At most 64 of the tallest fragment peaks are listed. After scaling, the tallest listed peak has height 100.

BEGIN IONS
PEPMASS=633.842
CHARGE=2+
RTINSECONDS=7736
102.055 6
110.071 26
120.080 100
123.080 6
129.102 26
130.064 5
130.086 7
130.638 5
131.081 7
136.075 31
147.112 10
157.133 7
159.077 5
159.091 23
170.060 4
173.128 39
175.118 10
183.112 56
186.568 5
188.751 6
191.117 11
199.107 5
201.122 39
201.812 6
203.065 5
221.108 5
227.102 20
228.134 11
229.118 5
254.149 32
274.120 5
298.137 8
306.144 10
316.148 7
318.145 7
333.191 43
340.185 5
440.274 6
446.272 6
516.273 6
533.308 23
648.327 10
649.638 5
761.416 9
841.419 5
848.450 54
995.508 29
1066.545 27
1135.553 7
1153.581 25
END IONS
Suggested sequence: ISAFSLDSLWK
Probability: 0.99
Mods: none | Elemental formula: C60H91N13O17 | Monoisotopic mass: 1265.6656 Da | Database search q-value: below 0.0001 | Protein: SNX10_11 (MEDL_67539, A0A8S3VQ45) | Protein's organism: Mytilus edulis | Neutral mass: 1265.669 Da | Order taken from the database: none
Interpreted peaks: 147.11 is y1; 333.19 is y2; 446.27 is y3; 533.31 is y4; 648.33 is y5; 761.42 is y6; 848.45 is y7; 995.51 is y8; 1066.55 is y9; 1153.58 is y10; 201.12 is b2; 129.10 is y1-H2O; 130.09 is y1-NH3; 516.27 is y4-NH3; 1135.55 is y10-H2O; 183.11 is b2-H2O; 254.15 is b3-H2O; 173.13 is a2; 131.08 is internal SA-CO; 159.08 is internal SA; 203.07 is internal DS; 229.12 is internal LD; 298.14 is internal SLD-H2O; 306.14 is internal SAF; 316.15 is internal SLD; 120.08 is immonium F; 159.09 is immonium W

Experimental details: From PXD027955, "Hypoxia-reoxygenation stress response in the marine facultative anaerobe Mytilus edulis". The sample was prepared from Mytilus edulis. The sample: material: digestive gland mitochondria; extract: phosphoprotein enrichment; treatment: normoxic control. Proteins were cut into peptides with trypsin. The instrument used was Q Exactive.